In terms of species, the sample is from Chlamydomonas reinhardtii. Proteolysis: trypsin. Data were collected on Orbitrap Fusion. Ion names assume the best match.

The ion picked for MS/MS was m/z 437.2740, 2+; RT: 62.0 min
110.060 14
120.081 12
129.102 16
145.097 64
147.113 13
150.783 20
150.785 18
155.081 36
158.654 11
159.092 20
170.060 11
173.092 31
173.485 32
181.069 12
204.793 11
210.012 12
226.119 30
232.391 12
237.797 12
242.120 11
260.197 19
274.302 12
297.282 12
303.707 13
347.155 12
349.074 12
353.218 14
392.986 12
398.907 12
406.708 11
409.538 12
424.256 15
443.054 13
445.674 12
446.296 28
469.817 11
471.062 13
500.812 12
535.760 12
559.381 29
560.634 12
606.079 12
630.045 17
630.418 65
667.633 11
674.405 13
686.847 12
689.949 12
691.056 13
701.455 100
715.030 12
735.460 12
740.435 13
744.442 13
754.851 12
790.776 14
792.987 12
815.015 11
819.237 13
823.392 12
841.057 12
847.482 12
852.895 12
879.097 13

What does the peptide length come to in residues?
Length: 9 residues.

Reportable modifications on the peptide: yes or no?
Modifications to report: none.

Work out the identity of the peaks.
147.113 = y1, 260.197 = y2, 446.296 = y4, 559.381 = y5, 630.418 = y6, 701.455 = y7, 173.092 = b2, 129.102 = y1-18, 155.081 = b2-18, 226.119 = b3-18, 145.097 = a2

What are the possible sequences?
1. ATAALSVLK (0.99)

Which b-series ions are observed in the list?
b2.

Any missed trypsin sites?
Missed cleavages: none.

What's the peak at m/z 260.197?
The ion y2 gives the peak at m/z 260.197; it corresponds to the last 2 residues (LK), charge 1+.